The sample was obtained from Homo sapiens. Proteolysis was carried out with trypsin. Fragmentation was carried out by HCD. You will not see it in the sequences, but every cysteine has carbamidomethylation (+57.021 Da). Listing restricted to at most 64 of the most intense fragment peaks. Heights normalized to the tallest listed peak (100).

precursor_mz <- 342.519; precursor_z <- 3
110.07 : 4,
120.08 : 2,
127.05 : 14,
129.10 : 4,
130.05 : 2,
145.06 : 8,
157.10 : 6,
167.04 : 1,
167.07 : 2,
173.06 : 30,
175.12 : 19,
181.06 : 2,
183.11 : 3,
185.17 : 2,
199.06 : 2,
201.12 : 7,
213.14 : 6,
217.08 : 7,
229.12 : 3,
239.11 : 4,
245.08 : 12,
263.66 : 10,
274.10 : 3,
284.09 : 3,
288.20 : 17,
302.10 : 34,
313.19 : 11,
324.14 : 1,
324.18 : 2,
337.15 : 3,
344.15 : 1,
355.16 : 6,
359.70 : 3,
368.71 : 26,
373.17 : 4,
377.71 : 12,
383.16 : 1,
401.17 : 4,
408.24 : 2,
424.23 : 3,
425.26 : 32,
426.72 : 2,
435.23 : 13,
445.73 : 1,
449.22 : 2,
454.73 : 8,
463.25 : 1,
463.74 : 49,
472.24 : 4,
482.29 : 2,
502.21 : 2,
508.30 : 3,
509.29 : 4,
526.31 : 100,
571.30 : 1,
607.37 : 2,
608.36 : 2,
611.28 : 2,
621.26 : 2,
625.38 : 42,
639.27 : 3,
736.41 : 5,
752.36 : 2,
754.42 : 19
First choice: VGDQ[Deamidated]VTHIR (99%)
Mods: deamidation on Q4
Molecular formula: C43H72N14O15
Calculated mass: 1024.5302 Da
Explained intensity: 88%
Cleavages seen: 8 of 8
Species: Homo sapiens
Neutral mass: 1024.535 Da
Fragment ions:
  110.07 immonium H
  129.10 a2
  145.06 int GD-28
  157.10 b2
  173.06 int GD
  175.12 y1
  183.11 int VT-18
  201.12 int VT
  213.14 y3^2
  217.08 int DQ[Deamidated]-28
  229.12 int Q[Deamidated]V
  239.11 int TH
  245.08 int DQ[Deamidated]
  263.66 y4^2
  288.20 y2
  302.10 int GDQ[Deamidated]
  313.19 y5^2
  344.15 int DQ[Deamidated]V
  368.71 y6-18^2
  373.17 a4
  377.71 y6^2
  383.16 b4-18
  401.17 b4
  408.24 y3-17
  425.26 y3
  426.72 y7-17^2
  435.23 y7^2
  454.73 y8-18^2
  463.74 y8^2
  508.30 y4-18
  509.29 y4-17
  526.31 y4
  607.37 y5-18
  608.36 y5-17
  625.38 y5
  736.41 y6-18
  754.42 y6